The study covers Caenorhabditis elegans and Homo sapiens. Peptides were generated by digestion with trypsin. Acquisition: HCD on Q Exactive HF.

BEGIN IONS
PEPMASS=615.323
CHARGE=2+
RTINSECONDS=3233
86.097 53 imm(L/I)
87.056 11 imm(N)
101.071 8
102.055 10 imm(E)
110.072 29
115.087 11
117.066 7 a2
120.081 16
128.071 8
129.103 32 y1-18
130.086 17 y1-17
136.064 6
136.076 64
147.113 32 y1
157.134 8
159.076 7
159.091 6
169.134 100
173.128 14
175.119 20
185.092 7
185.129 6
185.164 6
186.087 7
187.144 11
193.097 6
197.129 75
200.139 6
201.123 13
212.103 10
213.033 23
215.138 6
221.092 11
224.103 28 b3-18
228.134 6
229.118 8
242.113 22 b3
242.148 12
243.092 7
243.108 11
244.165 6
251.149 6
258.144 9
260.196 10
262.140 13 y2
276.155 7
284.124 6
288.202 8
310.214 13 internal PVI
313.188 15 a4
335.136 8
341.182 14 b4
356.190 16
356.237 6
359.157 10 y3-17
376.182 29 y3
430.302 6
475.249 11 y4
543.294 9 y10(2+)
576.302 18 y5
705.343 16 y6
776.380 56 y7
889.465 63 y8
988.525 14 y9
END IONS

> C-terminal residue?
Residue: lysine (K).

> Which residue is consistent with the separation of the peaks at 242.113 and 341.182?
The separation is 99.069, consistent with valine (V) at residue mass 99.068.

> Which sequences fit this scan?
GSPVIAETVNDK, 0.99